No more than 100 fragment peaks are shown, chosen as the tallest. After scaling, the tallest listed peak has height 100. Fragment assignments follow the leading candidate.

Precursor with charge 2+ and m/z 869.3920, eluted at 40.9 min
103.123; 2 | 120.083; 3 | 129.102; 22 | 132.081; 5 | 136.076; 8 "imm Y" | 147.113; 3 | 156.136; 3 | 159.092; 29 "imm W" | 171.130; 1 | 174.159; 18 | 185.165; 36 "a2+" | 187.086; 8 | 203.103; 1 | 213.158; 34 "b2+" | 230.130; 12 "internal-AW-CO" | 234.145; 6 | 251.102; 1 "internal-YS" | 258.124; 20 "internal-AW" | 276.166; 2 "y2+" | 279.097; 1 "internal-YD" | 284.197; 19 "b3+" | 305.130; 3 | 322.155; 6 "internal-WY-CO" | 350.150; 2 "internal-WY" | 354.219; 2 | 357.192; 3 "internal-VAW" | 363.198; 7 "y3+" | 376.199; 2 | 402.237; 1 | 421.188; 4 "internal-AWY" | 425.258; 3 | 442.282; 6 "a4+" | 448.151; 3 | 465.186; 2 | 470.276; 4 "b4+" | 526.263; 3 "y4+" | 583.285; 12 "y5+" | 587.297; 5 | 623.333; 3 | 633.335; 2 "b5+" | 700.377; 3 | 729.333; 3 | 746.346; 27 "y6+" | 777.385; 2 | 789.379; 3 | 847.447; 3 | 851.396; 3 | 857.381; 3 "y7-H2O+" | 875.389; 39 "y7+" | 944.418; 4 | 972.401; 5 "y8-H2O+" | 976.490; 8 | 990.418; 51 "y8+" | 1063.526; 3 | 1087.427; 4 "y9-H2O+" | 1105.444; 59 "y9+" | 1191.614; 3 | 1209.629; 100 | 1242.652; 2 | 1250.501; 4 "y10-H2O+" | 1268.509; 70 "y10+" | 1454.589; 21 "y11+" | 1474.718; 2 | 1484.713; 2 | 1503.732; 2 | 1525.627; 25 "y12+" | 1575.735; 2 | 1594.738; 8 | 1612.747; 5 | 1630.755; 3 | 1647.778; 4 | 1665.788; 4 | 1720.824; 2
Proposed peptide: LVAWYDN[Deamidated]EYGYSTR [very high]
Modified residues: deamidation on N7
Chemical formula: C80H108N18O26
Intensity explained: 66%
Cleavages seen: 11 of 13
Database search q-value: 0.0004
Precursor neutral mass: 1736.769 Da
Stretches of unproven order: L1-V2, T13-R14

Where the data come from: The sample was digested using trypsin.